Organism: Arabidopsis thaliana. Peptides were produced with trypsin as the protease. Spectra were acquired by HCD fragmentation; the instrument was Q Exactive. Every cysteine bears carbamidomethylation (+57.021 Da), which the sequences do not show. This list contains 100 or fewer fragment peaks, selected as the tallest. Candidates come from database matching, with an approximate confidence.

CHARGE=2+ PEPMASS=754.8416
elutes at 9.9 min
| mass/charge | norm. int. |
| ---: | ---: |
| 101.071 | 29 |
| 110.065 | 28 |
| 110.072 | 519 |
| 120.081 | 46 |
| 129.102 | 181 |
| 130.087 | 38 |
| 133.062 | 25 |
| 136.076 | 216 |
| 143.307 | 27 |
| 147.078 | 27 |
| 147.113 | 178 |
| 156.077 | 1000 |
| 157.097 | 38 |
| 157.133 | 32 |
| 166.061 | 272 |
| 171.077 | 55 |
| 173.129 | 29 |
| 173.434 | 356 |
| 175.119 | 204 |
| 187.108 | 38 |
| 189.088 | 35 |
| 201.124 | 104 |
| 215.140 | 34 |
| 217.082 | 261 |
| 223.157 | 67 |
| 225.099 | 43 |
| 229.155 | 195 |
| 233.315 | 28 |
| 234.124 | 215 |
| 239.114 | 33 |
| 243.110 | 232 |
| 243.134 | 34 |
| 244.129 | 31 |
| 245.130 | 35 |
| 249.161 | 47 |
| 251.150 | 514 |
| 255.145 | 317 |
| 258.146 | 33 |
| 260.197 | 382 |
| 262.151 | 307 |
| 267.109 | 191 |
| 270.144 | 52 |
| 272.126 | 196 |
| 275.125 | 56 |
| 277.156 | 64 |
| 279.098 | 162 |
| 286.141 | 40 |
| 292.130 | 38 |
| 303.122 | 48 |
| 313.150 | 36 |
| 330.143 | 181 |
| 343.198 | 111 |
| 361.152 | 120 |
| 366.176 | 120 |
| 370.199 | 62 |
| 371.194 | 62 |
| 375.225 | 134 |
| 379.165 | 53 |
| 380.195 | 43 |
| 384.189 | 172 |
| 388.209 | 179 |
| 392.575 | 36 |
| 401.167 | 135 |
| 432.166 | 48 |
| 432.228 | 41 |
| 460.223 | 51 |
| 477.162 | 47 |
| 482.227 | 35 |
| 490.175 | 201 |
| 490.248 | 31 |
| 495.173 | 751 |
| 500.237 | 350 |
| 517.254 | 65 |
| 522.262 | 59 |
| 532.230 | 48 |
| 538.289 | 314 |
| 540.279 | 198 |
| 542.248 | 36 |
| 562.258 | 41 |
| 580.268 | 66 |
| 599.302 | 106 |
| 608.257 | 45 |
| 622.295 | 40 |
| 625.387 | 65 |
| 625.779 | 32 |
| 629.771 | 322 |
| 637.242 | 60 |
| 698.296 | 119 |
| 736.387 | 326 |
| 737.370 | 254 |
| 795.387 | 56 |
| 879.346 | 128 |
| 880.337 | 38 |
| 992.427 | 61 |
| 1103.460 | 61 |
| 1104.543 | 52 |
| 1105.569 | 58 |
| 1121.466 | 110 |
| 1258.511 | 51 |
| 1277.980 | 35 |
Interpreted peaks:
- y1, 156.08
- Imm-H, 110.07
- b2, 251.15
- y10(2+), 629.77
- y2, 243.11
- y4, 490.18
- y3, 330.14
- b3, 388.21
- y7, 879.35
- y11(2+), 698.30
- y9, 1121.47
- a2, 223.16
- b4, 517.25
- b3-18, 370.20
- y9-18, 1103.46
- y8, 992.43
- y5, 637.24
- y10, 1258.51
- Imm-F, 120.08
- y2-18, 225.10
- internal-HEI, 380.20
- Imm-Q, 101.07
Candidates:
1. IHHEINQFCSSH, secure, 99%
Modifications: only the fixed ones; Chemical formula: C64H93N21O20S; Error: +4.0 ppm; Intensity explained: 32%; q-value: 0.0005; Neutral mass: 1507.669 Da; Order taken from the database: N6-Q7